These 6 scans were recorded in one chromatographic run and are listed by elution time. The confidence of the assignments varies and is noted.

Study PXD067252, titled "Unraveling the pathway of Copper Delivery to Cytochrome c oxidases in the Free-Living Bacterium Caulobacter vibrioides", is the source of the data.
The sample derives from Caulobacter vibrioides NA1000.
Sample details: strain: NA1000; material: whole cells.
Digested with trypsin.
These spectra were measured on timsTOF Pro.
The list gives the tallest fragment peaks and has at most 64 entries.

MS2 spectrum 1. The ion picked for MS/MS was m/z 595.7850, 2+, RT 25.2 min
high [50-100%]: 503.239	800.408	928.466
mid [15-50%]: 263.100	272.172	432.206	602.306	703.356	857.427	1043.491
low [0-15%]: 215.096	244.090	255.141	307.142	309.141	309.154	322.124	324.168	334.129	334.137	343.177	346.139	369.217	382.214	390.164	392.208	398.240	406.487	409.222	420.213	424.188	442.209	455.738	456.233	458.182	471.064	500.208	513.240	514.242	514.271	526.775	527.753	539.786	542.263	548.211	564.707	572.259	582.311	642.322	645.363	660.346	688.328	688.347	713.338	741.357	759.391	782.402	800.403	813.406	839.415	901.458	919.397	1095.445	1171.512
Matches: {"FDAGPTVAC(cam)PR": "near certain, 99%"}
Fragment ions:
- y4, 503.239
- y7, 800.408
- y9, 928.466
- y5, 602.306
- y8, 857.427
- y6, 703.356
- y10, 1043.491
- y2, 272.172
- b2, 263.100
- y3, 432.206
- int(DAG), 244.090
- y7-H2O, 782.402
- b3, 334.137
- y8-H2O 2+, 420.213
- b7, 688.328
- b8-H2O, 741.357
- b9, 919.397
- y6-H2O 2+, 343.177
- y8-H2O, 839.415
- y10-H2O 2+, 513.240

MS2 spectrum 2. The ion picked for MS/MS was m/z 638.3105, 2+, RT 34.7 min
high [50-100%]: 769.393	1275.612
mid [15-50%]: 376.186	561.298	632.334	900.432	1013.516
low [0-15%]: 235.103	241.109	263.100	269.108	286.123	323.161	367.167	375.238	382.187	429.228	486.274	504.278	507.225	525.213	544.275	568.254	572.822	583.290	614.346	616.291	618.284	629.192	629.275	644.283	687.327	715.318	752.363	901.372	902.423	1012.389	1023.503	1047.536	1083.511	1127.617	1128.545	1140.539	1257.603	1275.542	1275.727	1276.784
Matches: {"FDLMHAGESIR": "near certain, 99%"}
Fragment ions:
- precursor, 1275.612
- y7, 769.393
- y6, 632.334
- y5, 561.298
- y9, 1013.516
- y8, 900.432
- b3, 376.186
- y10, 1128.545
- a5, 616.291
- b5, 644.283
- b6, 715.318
- b2, 263.100
- y7-NH3, 752.363
- y4, 504.278
- int(LMH), 382.187
- a6, 687.327
- y5-NH3, 544.275
- y3, 375.238
- int(MH), 269.108
- b4, 507.225
- a2, 235.103
- int(MH-CO), 241.109

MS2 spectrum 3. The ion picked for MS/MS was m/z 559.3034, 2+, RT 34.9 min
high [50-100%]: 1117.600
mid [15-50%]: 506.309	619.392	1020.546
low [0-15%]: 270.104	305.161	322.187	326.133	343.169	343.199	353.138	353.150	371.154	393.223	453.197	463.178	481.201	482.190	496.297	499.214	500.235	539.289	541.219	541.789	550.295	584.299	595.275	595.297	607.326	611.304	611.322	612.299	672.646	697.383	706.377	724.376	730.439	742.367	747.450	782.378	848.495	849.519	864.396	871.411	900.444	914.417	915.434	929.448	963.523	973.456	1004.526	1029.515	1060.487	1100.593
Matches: {"PGDTQIIAFR": "near certain, 99%"}
Fragment ions:
- precursor, 1117.600
- y4, 506.309
- y9, 1020.546
- y5, 619.392
- y7, 848.495
- y6, 747.450
- y3, 393.223
- b5, 499.214
- b6, 612.299
- y8, 963.523
- b3, 270.104
- precursor-H2O 2+, 550.295
- a6, 584.299
- b5-NH3, 482.190
- b4, 371.154
- b5-H2O, 481.201
- y2, 322.187
- y2-NH3, 305.161
- int(TQI), 343.199
- b6-NH3, 595.275

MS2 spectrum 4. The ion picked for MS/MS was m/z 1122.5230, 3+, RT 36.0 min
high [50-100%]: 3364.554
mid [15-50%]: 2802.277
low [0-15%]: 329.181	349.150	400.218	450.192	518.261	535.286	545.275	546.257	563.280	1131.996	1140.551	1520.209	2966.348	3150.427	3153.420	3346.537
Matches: {"TLNAYPQTTIDVVGHADSSGPDDYNQTLSER via the M+1 peak": "toss-up, 55%", "anything else": "toss-up, 45%"}
Fragment ions:
- precursor, 3364.554
- y26, 2802.277
- b5, 563.280
- y29, 3150.427
- b4, 400.218
- b5-H2O, 545.275
- a5, 535.286
- b3, 329.181
- b5-NH3, 546.257
- int(NAY), 349.150

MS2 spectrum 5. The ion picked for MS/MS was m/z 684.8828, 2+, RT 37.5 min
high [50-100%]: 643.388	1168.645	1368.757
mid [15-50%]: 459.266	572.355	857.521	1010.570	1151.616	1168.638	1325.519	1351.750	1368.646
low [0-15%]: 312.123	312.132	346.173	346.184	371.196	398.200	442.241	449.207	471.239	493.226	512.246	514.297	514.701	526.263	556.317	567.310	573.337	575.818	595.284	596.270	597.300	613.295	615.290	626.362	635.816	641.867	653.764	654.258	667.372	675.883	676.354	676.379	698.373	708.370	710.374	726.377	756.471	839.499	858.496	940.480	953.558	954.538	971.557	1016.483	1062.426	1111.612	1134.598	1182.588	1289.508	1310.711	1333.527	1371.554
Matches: {"SLGT(-h2o)GNTLALLNGR": "long shot, 30%", "SLGTGNT(-h2o)LALLNGR": "long shot, 5%", "anything else": "likely, 65%"}
Fragment ions, assuming the first:
- precursor, 1368.757
- y12, 1168.645
- y6, 643.388
- y5, 572.355
- y4, 459.266
- y12-NH3, 1151.616
- y10-H2O, 1010.570
- y8, 857.521
- y7, 756.471
- y3, 346.184
- precursor-NH3 2+, 676.379
- y6-NH3, 626.362
- b6, 512.246
- b7, 613.295
- b8, 726.377
- int(GT(-h2o)GN), 312.132
- y11 2+, 556.317
- y9-NH3, 954.538
- y9, 971.557
- y12-H2O 2+, 575.818
- y9-H2O, 953.558
- y8-H2O, 839.499
- b7-H2O, 595.284
- b8-H2O, 708.370
- b7-NH3, 596.270
- y11, 1111.612
- b5, 398.200
- precursor-H2O 2+, 675.883
- y4-NH3, 442.241

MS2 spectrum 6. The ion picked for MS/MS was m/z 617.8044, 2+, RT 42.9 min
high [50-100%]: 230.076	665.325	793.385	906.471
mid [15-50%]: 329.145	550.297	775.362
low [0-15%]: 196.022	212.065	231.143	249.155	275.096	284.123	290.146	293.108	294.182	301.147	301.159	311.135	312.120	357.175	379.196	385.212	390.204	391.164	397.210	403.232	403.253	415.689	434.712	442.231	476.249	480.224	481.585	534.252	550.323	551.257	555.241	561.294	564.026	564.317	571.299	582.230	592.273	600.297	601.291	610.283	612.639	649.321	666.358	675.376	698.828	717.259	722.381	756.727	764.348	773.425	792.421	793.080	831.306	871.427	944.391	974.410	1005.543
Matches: {"DNVLQDFIDR": "near certain, 99%"}
Fragment ions:
- y6, 793.385
- y7, 906.471
- y5, 665.325
- b2, 230.076
- y4, 550.297
- y6-H2O, 775.362
- b3, 329.145
- b3-NH3, 312.120
- b4, 442.231
- y2, 290.146
- int(LQD), 357.175
- y3, 403.232
- a3, 301.147
- y8, 1005.543
- int(QDF), 391.164
- b2-H2O, 212.065
- b3-H2O, 311.135